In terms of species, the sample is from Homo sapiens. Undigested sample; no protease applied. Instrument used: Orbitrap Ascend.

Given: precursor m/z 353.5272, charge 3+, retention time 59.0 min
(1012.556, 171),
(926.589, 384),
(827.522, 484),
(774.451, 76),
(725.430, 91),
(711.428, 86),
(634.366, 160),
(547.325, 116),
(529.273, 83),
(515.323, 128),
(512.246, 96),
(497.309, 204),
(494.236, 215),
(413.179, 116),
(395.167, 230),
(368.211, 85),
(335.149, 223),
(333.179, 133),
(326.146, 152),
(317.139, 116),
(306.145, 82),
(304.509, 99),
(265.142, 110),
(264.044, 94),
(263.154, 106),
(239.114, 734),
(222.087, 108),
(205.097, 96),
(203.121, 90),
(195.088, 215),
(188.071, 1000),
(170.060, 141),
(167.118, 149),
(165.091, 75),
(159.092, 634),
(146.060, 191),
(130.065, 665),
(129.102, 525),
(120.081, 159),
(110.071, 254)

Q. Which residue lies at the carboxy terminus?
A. Tryptophan, W.

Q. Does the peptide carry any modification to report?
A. The answer is no.

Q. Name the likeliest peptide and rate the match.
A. THSSVKLTW
Confidence: firm

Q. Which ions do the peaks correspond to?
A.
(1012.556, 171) [?],
(926.589, 384) [?],
(827.522, 484) [?],
(774.451, 76) [?],
(725.430, 91) [?],
(711.428, 86) [?],
(634.366, 160) [?],
(547.325, 116) [y4],
(529.273, 83) [?],
(515.323, 128) [?],
(512.246, 96) [b5],
(497.309, 204) [?],
(494.236, 215) [b5-H2O],
(413.179, 116) [b4],
(395.167, 230) [b4-H2O],
(368.211, 85) [b7-H2O²⁺],
(335.149, 223) [?],
(333.179, 133) [?],
(326.146, 152) [b3],
(317.139, 116) [?],
(306.145, 82) [y2],
(304.509, 99) [?],
(265.142, 110) [?],
(264.044, 94) [?],
(263.154, 106) [?],
(239.114, 734) [b2],
(222.087, 108) [?],
(205.097, 96) [y1],
(203.121, 90) [?],
(195.088, 215) [?],
(188.071, 1000) [?],
(170.060, 141) [?],
(167.118, 149) [?],
(165.091, 75) [?],
(159.092, 634) [W immonium],
(146.060, 191) [?],
(130.065, 665) [?],
(129.102, 525) [?],
(120.081, 159) [?],
(110.071, 254) [H immonium]

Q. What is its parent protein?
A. Golgi-associated kinase 1B (GASK1B, Q6UWH4), residues 324 to 332.